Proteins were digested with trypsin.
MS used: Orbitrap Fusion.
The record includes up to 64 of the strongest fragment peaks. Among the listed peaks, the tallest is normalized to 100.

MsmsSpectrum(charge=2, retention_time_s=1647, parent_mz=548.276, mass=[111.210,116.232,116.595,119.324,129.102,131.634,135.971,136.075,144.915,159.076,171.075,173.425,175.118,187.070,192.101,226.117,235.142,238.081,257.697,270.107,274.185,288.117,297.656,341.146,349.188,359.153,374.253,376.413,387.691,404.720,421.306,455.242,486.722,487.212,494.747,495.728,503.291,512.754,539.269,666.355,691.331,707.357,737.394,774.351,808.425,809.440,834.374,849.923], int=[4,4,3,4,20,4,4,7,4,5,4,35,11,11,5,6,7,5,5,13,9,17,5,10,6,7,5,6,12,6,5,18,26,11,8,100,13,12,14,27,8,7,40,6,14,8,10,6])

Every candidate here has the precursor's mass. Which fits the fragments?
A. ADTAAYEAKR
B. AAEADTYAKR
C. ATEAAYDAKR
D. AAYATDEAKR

A, namely ADTAAYEAKR. b and y ions with a match: 12 for A, 3 for B, 3 for C and 4 for D.

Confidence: 99%
Labelled peaks: [(737.394, "y6"), (666.355, "y5"), (455.242, "y8 2+"), (288.117, "b3"), (539.269, "precursor-H2O 2+"), (808.425, "y7"), (503.291, "y4"), (270.107, "b3-H2O"), (512.754, "y9 2+"), (187.070, "b2"), (175.118, "y1"), (341.146, "b4-H2O"), (136.075, "imm. Y"), (359.153, "b4"), (404.720, "y7 2+"), (159.076, "a2"), (374.253, "y3")]